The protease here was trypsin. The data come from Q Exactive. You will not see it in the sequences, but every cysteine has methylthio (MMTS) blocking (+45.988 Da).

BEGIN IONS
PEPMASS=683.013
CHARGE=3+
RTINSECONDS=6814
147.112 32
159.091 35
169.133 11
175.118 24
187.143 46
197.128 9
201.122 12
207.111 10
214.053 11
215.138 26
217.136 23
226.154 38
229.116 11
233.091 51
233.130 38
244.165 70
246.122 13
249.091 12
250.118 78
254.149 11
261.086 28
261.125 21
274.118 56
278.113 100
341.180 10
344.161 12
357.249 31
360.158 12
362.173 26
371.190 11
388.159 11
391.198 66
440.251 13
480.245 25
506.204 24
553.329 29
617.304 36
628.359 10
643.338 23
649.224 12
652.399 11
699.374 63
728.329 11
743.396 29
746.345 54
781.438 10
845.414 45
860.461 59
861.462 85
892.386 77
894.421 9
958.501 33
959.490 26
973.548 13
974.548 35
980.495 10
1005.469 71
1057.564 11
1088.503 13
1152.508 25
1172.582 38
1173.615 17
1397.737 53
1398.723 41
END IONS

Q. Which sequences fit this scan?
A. YNSWVPKDVLVEHGFEK
Match confidence: 99%

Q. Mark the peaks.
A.
ion	m/z
b_2	278.113
a_2	250.118
y_12++	699.374
y_6	746.345
y_12	1397.737
y_7	845.414
y_10	1172.582
y_5	617.304
immonium W	159.091
y_8	958.501
y_1	147.112
internal PKDVL	553.329
b_2-NH3	261.086
y_4	480.245
internal VPKD	440.251
y_9	1057.564
y_6-H2O	728.329
internal PKDVLV	652.399
internal NSW	388.159
internal PKD	341.180

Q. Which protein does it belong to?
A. [NU+] prion formation protein 1 (NEW1, Q08972), residues 970 to 986.